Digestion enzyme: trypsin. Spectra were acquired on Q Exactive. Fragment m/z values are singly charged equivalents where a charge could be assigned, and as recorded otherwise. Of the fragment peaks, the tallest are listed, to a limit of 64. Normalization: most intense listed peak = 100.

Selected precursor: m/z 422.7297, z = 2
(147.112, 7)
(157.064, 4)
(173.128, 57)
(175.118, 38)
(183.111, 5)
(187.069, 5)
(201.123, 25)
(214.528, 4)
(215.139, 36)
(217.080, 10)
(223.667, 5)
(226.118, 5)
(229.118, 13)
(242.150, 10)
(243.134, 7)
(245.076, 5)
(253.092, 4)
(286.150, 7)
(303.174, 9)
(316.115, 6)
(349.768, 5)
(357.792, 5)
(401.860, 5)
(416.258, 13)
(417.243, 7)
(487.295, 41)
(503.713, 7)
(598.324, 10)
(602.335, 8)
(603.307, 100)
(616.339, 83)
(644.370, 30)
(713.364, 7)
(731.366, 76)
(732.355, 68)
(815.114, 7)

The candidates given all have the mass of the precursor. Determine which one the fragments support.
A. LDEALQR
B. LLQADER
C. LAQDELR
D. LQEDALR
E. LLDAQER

LDEALQR, labeled A. A count of matched b and y ions gives 7 for A, 2 for B, 3 for C, 4 for D and 2 for E.

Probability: 99%
Assignments: y1 (175.12), a2 (201.12), DE-CO internal (217.08), b2 (229.12), LQ internal (242.15), DE internal (245.08), y2-NH3 (286.15), y2 (303.17), DEA internal (316.12), y3 (416.26), y4 (487.30), y5-H2O (598.32), y5 (616.34), y6-H2O (713.36), y6 (731.37)